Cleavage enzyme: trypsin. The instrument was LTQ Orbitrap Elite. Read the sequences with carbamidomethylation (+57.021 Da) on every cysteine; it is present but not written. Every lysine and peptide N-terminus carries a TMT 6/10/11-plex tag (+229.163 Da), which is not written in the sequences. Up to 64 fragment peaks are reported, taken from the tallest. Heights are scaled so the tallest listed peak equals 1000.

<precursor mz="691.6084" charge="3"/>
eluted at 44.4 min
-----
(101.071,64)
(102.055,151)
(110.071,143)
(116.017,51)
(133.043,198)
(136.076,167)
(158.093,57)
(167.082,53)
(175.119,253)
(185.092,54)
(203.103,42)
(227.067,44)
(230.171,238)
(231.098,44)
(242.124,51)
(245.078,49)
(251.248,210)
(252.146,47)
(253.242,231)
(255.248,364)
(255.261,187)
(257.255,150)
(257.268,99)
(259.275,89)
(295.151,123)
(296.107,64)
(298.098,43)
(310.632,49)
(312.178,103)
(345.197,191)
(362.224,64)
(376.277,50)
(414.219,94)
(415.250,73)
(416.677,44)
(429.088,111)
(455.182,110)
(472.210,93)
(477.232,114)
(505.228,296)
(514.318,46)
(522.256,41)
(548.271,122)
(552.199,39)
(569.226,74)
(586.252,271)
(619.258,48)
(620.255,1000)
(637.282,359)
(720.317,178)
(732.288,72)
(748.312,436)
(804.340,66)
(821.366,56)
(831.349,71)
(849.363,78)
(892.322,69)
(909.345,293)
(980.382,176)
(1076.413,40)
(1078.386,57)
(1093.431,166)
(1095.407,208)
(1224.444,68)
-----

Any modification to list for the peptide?
No modification to report.

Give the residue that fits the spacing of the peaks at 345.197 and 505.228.
The interval measures 160.031 and matches cysteine (C) with carbamidomethylation, residue mass 160.031.

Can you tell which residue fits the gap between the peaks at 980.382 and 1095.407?
The two peaks differ by 115.025; this matches aspartate (D), residue mass 115.027.

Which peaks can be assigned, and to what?
175.119,y1+
312.178,y2+
472.210,y3+
586.252,y4+
909.345,y6+
980.382,y7+
1095.407,y8+
1224.444,y9+
345.197,b1+
505.228,b2+
620.255,b3+
748.312,b4+
849.363,b5+
1093.431,b7+
158.093,y1-NH3+
295.151,y2-NH3+
569.226,y4-NH3+
732.288,y5-NH3+
892.322,y6-NH3+
1078.386,y8-NH3+
831.349,b5-H2O+
1076.413,b7-NH3+
477.232,a2+
720.317,a4+
821.366,a5+
203.103,TE-CO internal
227.067,ED-H2O internal
231.098,TE internal
245.078,ED internal
298.098,CH internal
101.071,imm(Q)
102.055,imm(E)
110.071,imm(H)
133.043,imm(C(cam))
136.076,imm(Y)
230.171,tag ion

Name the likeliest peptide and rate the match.
* DCDQTEDACYNCHR (near certain)

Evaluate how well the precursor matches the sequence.
Calculated m/z 691.6068 implies an error of +2.3 ppm.

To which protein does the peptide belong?
CCHC-type zinc finger, nucleic acid binding protein a (A0A3Q2GIR4), residues 55 to 68.

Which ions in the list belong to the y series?
y1, y2, y3, y4, y6, y7, y8 and y9.